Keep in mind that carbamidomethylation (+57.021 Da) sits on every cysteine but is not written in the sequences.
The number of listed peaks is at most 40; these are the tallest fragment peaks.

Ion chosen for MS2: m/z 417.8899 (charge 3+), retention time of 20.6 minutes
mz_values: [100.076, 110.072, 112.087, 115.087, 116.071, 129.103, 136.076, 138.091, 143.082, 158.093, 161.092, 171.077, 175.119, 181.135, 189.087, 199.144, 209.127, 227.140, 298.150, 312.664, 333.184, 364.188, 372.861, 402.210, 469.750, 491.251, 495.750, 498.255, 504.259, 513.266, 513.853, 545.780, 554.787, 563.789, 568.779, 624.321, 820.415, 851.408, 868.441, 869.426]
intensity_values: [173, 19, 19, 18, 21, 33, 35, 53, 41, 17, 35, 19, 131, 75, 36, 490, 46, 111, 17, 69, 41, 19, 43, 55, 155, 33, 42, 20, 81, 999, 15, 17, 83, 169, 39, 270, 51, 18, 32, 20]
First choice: [+26.0157]-VTSTGRPGHASR
Match confidence: good
Modifications: an acetaldehyde adduct on the N-terminus
Calculated monoisotopic mass: 1250.6480 Da
Matched intensity: 78%
Cleavages seen: 5 of 11
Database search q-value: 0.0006
From protein: Aminoacylase-1 (ACY1, Q03154)
Neutral mass: 1250.648 Da
Fragment matches: [(513.266, "y10(2+)"), (199.144, "a2"), (624.321, "y6"), (563.789, "y11(2+)"), (469.750, "y9(2+)"), (175.119, "y1"), (227.140, "b2"), (554.787, "y11-18(2+)"), (504.259, "y10-18(2+)"), (312.664, "y6(2+)"), (402.210, "int. STGR"), (820.415, "y8-17"), (209.127, "b2-18"), (189.087, "int. TS"), (161.092, "int. TS-28"), (110.072, "imm(H)"), (112.087, "imm(R-17)"), (171.077, "int. TS-18"), (158.093, "y1-17")]

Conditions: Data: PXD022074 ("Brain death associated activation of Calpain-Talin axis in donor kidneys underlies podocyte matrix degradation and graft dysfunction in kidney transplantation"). Biological source: Homo sapiens. Biopsies homogenised in RIPA with inhibitors; pools of five per outcome separated by SDS-PAGE, lanes cut into horizontal slices, in-gel reduction, alkylation and trypsin digestion; nano-UHPLC-MS/MS on Q Exactive HF, label-free. enzyme=trypsin. The mass spectrometer was Q Exactive HF.